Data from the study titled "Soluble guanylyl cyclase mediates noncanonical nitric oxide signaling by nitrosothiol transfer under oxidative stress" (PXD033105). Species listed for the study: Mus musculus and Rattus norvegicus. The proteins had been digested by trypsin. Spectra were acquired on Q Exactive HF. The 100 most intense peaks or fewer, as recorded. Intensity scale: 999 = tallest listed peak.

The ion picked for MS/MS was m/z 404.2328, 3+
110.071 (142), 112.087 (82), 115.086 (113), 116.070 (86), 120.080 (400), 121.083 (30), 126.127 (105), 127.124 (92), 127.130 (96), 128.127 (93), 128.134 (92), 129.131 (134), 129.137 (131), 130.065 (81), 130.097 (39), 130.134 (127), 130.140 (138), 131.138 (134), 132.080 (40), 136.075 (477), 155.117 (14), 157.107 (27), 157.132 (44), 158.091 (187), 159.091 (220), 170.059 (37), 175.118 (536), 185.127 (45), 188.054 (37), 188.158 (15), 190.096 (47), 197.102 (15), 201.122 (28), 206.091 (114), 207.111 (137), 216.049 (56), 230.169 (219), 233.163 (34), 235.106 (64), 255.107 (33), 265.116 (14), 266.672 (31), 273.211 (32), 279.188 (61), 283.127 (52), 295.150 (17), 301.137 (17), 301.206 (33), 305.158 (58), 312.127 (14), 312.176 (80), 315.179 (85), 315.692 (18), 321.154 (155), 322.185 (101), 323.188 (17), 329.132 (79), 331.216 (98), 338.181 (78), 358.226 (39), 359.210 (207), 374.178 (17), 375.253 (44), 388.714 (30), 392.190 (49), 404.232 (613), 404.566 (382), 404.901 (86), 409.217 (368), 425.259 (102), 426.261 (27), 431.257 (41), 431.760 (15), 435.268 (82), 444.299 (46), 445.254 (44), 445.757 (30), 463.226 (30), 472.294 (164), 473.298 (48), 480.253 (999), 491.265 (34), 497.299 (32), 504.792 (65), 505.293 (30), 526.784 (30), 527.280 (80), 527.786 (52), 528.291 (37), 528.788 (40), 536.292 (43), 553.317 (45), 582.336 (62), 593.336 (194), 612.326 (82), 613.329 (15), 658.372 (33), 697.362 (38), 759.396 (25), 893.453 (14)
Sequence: [TMT6plex]-AGRDFLFR
Confidence: near certain, 99%
PTMs: a TMT 6/10/11-plex tag on the N-terminus | Chemical formula: C53[13C]4H88N15[15N]O13 | Error: -4.6 ppm | Matched intensity: 45% | Backbone bonds with an ion: 7 of 7
Assigned peaks: imm. R-NH3 112.087 | imm. F 120.080 | imm. F M+1 121.083 | reporter 126.127 | reporter 127.124 | reporter 127.130 | reporter 128.127 | reporter 128.134 | reporter 129.131 | reporter 129.137 | reporter 130.134 | reporter 130.140 | reporter 131.138 | y1-H2O 157.107 | y1-NH3 158.091 | y1 175.118 | cleaved tag 230.169 | a1 273.211 | b1 301.206 | y2-NH3 305.158 | b4++ 315.179 | y2 322.185 | y2 M+1 323.188 | b2 358.226 | b5++ 388.714 | precursor+++ 404.232 | precursor+++ M+1 404.566 | precursor+++ M+2 404.901 | y3 435.268 | b6++ 445.254 | b6++ M+1 445.757 | b3-NH3 497.299 | y4 582.336 | b4-NH3 612.326 | b4-NH3 M+1 613.329 | y5 697.362 | b5-NH3 759.396 | y7-NH3 893.453